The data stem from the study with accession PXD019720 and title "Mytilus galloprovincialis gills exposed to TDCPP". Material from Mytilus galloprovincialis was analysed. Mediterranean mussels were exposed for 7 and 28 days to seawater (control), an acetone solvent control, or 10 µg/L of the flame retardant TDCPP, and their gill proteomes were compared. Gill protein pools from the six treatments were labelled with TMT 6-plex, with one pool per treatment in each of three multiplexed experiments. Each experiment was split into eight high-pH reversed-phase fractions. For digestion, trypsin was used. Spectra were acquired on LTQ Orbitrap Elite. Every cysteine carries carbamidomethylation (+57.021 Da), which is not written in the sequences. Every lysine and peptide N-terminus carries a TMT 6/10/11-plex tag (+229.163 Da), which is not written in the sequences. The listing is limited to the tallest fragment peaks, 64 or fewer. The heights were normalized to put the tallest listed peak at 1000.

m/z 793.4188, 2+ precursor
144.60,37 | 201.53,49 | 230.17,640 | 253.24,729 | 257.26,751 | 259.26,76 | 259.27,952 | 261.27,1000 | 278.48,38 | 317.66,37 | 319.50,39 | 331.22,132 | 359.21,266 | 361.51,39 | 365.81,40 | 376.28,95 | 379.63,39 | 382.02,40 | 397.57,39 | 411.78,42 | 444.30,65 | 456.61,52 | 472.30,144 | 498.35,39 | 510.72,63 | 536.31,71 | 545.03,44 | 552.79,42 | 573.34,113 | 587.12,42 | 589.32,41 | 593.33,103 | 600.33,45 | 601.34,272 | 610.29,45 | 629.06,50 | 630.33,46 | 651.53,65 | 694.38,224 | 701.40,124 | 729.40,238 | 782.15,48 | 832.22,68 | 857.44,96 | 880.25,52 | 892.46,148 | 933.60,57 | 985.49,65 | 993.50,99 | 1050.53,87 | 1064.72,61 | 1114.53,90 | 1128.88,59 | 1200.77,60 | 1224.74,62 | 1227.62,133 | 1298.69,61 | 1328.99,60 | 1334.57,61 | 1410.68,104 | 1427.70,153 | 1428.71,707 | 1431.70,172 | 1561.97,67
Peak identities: y1 +K = 376.28, y2 +C = 536.31, y3 +G = 593.33, y4 +T = 694.38, y5 +Y = 857.44, y6 +Q = 985.49, y7 +E = 1114.53, y8 +L = 1227.62, b1 +E = 359.21, b2 +L = 472.30, b3 +E = 601.34, b4 +Q = 729.40, b5 +Y = 892.46, b6 +T = 993.50, b7 +G = 1050.53, a1 = 331.22, a2 = 444.30, a3 = 573.34, a4 = 701.40, intact tag = 230.17
Ranking:
1. ELEQYTGCK, 99%
Modifications: only the fixed ones
Chemical formula: C63[13C]8H114N14[15N]2O22S
Bonds covered: 8 of 8
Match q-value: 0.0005
Source protein: Protein quaking (MGAL_10B065331, A0A8B6ERZ5)
Species: Mytilus galloprovincialis
Residues the ladder does not order: none